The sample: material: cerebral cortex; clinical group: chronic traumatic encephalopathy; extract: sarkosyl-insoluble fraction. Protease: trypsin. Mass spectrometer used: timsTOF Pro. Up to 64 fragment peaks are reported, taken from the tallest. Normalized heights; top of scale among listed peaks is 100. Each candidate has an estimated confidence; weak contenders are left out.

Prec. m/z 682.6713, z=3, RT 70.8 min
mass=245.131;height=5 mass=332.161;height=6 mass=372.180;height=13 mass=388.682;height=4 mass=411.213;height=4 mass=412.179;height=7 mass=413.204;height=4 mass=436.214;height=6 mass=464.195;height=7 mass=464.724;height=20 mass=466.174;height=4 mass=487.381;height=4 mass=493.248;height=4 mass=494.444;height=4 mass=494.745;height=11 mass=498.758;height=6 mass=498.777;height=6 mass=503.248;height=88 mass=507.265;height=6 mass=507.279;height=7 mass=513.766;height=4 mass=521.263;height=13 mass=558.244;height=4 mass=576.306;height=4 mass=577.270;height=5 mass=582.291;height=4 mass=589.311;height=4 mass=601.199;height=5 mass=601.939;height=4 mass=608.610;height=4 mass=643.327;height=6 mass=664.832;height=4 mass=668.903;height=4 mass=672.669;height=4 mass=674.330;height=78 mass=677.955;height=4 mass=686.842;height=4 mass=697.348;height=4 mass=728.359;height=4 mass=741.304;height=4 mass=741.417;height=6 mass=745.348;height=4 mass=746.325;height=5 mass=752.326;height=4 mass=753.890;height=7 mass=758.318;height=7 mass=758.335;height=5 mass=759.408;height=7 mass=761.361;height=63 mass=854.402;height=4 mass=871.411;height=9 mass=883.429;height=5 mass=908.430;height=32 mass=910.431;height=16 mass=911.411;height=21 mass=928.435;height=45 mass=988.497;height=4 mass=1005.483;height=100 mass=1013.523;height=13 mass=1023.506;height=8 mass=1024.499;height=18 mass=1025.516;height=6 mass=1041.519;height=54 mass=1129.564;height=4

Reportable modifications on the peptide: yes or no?
Yes, specifically propionamide on C16.

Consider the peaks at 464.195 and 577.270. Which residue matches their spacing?
Delta = 113.075; match: leucine or isoleucine (L/I) (residue mass 113.084).

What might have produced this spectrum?
QGDKEAELGLPFSPLC(+71.04)DR
Probability correct: 99%

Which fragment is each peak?
464.20 (y3); 577.27 (y4); 674.33 (y5); 761.36 (y6); 908.43 (y7); 1005.48 (y8); 503.25 (y8++); 558.24 (b5); 758.34 (b7); 871.41 (b8); 436.21 (b8++); 928.44 (b9); 464.72 (b9++); 1041.52 (b10); 521.26 (b10++); 643.33 (b12++); 686.84 (b13++); 372.18 (y6-H2O++); 412.18 (b4-NH3); 741.30 (b7-NH3); 854.40 (b8-NH3); 910.43 (b9-H2O); 911.41 (b9-NH3); 1023.51 (b10-H2O); 1024.50 (b10-NH3); 1013.52 (a10); 332.16 (internal-PFS)

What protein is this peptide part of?
Dual specificity calcium/calmodulin-dependent 3',5'-cyclic nucleotide phosphodiesterase 1A (PDE1A, P54750), residues 391 to 408 (other genes whose proteins hold it: 1).

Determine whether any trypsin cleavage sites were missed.
missed=1; after K4.